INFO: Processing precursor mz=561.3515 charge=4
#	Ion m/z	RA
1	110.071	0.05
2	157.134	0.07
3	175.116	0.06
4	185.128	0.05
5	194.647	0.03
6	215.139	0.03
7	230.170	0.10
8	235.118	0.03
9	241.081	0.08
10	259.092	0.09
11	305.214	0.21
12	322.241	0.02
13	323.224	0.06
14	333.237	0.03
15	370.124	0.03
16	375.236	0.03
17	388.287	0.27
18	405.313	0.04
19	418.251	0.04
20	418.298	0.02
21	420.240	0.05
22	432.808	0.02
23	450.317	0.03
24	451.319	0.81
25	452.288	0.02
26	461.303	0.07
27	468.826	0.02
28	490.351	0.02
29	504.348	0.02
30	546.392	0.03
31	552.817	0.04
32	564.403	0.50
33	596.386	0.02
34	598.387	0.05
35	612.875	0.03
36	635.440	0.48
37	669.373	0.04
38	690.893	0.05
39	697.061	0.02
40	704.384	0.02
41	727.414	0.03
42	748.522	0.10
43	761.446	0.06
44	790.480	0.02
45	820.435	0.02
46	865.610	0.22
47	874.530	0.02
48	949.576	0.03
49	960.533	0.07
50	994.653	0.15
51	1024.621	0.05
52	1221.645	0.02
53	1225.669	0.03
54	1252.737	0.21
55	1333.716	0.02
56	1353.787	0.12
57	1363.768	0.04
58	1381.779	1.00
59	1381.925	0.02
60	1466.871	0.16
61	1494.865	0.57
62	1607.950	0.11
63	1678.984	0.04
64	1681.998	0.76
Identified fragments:
451.32	y1 +K(tmtpro)
564.40	y2 +L
635.44	y3 +A
748.52	y4 +I
865.61	b2 +K(tmtpro)K(tmtpro)
994.65	b3 +E
375.24	b4(3+) +E
1252.74	b5 +E
418.25	b5(3+)
1381.78	b6 +E
1494.87	b7 +L
1607.95	b8 +I
1678.98	b9 +A
546.39	y2-18
1363.77	b6-18
405.31	a1
1353.79	a6
1466.87	a7
157.13	internal IA-28
185.13	internal IA
241.08	internal EE-18
259.09	internal EE
820.44	internal K(tmtpro)EEE
305.21	cleaved tag
Proposed peptide: K(tmtpro)K(tmtpro)EEEELIALK(tmtpro), probability 95%
Modified residues: a TMTpro tag on K1, a TMTpro tag on K2 and a TMTpro tag on K11
Intensity explained: 68%
Neutral mass: 2241.377 Da
Order not shown by the fragments: none

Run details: The sample was prepared from Mus musculus. Experimental condition: strain: C57BL/6J; genotype: wild type; mixed in run: ages 6, 15, 24 and 30 months. Proteins were cut into peptides with trypsin. Mass spectrometer: Orbitrap Fusion Lumos.